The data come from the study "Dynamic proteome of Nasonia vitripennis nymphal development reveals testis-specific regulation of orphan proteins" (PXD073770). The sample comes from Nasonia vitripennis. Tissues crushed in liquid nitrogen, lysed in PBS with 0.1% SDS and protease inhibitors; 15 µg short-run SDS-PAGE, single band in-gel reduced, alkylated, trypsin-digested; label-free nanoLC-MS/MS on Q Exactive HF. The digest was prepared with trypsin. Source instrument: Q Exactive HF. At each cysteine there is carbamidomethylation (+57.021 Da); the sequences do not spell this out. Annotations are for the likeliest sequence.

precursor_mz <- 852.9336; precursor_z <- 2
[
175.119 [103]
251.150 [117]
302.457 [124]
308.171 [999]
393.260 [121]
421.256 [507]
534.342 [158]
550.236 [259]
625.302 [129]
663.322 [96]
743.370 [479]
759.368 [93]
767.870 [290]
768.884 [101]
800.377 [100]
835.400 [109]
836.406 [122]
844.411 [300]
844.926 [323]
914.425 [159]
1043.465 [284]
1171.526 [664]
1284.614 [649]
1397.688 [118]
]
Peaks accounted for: y1 175.12 | int HL 251.15 | b3 308.17 | a4 393.26 | b4 421.26 | b5 534.34 | y4 550.24 | y5 663.32 | y12-NH3++ 759.37 | y12++ 767.87 | y6 800.38 | p-NH3++ 844.41 | y7 914.43 | y8 1043.47 | y9 1171.53 | y10 1284.61 | y11 1397.69
Candidates:
  IGHLLQENHICQSR (very high)
PTMs: only the fixed ones
Formula: C71H117N25O22S
Calculated mass: 1703.8526 Da
Mass error: +0.0 ppm
Cleavages seen: 10 of 13
Protein: HEAT repeat-containing protein 2 (100124160, A0A7M7LV92)
Residues: 450-463
Taxon: Nasonia vitripennis
Neutral mass: 1703.853 Da